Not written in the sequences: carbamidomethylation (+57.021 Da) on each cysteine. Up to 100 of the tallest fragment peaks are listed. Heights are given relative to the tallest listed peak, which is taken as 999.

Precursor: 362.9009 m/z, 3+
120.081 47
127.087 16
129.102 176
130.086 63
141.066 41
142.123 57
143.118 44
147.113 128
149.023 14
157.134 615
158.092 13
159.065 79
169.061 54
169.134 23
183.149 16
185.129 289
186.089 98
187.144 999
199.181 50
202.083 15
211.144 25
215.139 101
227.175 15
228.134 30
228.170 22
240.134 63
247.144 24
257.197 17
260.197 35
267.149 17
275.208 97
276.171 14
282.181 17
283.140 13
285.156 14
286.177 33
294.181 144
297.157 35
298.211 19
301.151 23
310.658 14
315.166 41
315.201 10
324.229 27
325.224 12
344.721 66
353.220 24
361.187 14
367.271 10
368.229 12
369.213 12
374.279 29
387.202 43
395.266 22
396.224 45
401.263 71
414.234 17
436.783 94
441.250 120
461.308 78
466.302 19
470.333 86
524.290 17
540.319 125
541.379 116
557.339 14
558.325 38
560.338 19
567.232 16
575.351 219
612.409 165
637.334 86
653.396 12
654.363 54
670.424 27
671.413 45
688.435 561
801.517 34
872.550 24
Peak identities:
147.113,y1
275.208,y2
374.279,y3
461.308,y4
575.351,y5
688.435,y6
344.721,y6++
801.517,y7
401.263,y7++
872.550,y8
436.783,y8++
215.139,b2
286.177,b3
129.102,y1-H2O
130.086,y1-NH3
257.197,y2-H2O
557.339,y5-H2O
558.325,y5-NH3
670.424,y6-H2O
671.413,y6-NH3
187.144,a2
157.134,int. IA-CO
185.129,int. IA
199.181,int. IL-CO
202.083,int. NS
227.175,int. IL
228.134,int. LN
228.170,int. VK
283.140,int. NSV-H2O
297.157,int. LNS-H2O
298.211,int. IAI
301.151,int. NSV
315.166,int. LNS
315.201,int. SVK
414.234,int. LNSV
Leading candidate: TIAILNSVKK (0.99)
Molecular formula: C49H91N13O14 | Bonds covered: 8 of 9 | Protein: Condensin-2 complex subunit D3 (NCAPD3, P42695) | Residues: 1351-1360 | Species: Homo sapiens | Precursor neutral mass: 1085.681 Da | Stretches of unproven order: T1-I2

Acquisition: The biological source of the sample is Homo sapiens. Spectra were acquired by HCD fragmentation.